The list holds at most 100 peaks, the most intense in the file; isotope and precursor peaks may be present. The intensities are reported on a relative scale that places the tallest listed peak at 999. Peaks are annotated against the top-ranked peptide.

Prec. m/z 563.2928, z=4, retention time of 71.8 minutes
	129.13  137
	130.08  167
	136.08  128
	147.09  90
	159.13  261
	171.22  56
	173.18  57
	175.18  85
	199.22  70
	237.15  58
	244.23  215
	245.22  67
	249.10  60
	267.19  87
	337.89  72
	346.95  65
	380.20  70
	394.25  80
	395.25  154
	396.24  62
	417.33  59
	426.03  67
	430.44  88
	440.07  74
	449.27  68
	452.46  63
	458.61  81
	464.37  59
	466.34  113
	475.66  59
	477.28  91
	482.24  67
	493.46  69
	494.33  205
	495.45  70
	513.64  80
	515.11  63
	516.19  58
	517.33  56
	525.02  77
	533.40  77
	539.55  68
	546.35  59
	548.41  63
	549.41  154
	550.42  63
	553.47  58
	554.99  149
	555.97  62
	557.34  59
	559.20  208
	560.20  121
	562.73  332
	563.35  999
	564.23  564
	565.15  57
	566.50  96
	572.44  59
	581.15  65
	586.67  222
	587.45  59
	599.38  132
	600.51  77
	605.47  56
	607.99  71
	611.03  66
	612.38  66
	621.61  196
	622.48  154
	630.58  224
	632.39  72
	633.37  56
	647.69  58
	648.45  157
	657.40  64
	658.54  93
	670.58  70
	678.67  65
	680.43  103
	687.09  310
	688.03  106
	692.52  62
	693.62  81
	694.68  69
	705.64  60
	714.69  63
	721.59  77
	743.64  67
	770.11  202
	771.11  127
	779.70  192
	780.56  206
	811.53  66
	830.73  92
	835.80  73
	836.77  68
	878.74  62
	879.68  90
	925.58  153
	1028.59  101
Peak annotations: 147.09: y1, 244.23: y2, 430.44: y3, 680.43: y5, 566.50: y9^2, 630.58: y10^2, 687.09: y11^2, 830.73: y13^2, 586.67: y14^3, 395.25: b3, 494.33: b4, 692.52: b6, 346.95: b6^2, 129.13: y1-18, 477.28: b4-17, 458.61: y11^3 or y7^2, 779.70: y6 or y12^2, 559.20: p-18^4, 136.08: Imm-Y, 159.13: Imm-W, 495.45: b4 M+1
Match: KEHVPTWLQNTHVYSWPK
Estimated confidence: 99%
PTMs: none; Chemical formula: C106H152N28O27; Monoisotopic mass: 2249.1382 Da; Error: +1.7 ppm; Species: Homo sapiens; Residues the ladder does not order: K1-H3, N10-V13, Y14-S15

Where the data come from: Sampled organism(s): Homo sapiens. The sample: strain: HEK-293T/17; material: cells, whole-cell extract; extract: streptavidin affinity purification, on-bead tryptic digest. The digestion used trypsin. Run on Orbitrap Fusion, fragmented with HCD. MS2 resolution: low (0.5 m/z tolerance).